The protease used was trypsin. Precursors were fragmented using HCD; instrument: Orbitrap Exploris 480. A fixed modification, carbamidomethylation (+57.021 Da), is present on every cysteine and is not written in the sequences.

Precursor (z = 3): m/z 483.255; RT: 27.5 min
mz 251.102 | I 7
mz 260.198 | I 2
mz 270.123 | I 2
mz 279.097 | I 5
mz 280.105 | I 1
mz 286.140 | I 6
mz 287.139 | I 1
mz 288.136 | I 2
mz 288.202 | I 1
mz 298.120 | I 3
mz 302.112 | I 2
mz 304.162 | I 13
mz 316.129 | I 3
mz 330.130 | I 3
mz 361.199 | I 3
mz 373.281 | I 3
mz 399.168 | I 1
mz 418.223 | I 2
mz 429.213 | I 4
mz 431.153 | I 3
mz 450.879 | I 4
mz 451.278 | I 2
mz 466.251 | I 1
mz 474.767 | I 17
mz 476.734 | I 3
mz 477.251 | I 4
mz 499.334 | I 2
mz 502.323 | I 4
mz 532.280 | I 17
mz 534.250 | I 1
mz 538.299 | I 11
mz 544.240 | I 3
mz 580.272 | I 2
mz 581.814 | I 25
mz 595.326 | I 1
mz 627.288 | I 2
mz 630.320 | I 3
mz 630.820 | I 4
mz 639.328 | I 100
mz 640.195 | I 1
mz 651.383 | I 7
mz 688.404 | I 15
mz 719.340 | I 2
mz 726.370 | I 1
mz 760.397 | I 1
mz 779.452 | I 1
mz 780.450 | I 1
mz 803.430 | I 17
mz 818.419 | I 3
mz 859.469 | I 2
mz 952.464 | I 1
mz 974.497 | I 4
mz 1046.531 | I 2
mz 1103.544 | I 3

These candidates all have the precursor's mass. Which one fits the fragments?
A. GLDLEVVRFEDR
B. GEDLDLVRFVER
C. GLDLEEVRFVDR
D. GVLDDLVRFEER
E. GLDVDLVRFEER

GLDVDLVRFEER, choice E. In terms of matched b and y ions, the counts are 3 for A, 1 for B, 3 for C, 5 for D and 8 for E.

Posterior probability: 0.99
Peaks accounted for:
- 286.14: b3
- 304.16: y2
- 330.13: int(DVD)
- 418.22: y6 2+
- 466.25: y7-NH3 2+
- 474.77: y7 2+
- 477.25: p-H2O 3+
- 532.28: y8 2+
- 580.27: y4
- 581.81: y9 2+
- 630.32: y10-H2O 2+
- 630.82: y10-NH3 2+
- 639.33: y10 2+
- 818.42: y6-NH3
- 1046.53: y8-NH3